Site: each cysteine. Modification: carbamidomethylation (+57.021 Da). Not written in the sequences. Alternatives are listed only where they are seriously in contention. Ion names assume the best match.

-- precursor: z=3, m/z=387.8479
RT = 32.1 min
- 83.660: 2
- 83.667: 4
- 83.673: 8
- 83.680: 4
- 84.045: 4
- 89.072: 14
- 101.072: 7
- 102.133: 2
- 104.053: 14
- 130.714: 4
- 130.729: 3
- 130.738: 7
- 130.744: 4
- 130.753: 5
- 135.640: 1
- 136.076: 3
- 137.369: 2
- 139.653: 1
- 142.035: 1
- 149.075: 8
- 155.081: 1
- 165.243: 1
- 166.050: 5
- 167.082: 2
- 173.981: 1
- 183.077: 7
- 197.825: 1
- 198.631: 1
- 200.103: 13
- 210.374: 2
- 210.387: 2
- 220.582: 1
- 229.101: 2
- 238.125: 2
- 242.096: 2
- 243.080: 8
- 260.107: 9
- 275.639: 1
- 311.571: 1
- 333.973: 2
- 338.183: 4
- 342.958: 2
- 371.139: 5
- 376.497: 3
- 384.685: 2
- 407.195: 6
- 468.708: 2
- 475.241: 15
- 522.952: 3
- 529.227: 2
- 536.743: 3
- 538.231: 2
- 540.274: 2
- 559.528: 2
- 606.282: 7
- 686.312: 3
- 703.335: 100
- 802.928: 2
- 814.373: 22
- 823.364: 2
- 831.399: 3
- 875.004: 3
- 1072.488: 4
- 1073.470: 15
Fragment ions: 84.05 (imm. Q-NH3); 101.07 (imm. Q); 104.05 (imm. M); 136.08 (imm. Y); 183.08 (b2-NH3); 200.10 (b2); 229.10 (int(PM)); 238.13 (y3^2); 260.11 (int(QM)); 338.18 (y2); 475.24 (y3); 606.28 (y4); 686.31 (y5-NH3); 703.34 (y5); 814.37 (y6-NH3); 831.40 (y6); 1073.47 (y8-NH3)
Possible peptides:
- AQMQPMHRY (firm)
PTMs: none; Formula: C49H76N16O13S2; Precursor mass error: -0.0 ppm; Explained intensity: 61%; Neutral mass: 1160.522 Da

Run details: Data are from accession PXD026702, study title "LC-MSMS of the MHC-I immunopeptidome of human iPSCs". The sample originates from Homo sapiens. The study profiles MHC class I-presented peptides of human induced pluripotent stem cells to find pluripotency-associated peptides that could serve as shared tumor-specific antigens. Three iPSC lines were analysed either untreated or after interferon gamma treatment to raise MHC-I levels, each in two technical injections. The spectra come from peptides that were not subjected to protease digestion. Instrument | Q Exactive HF.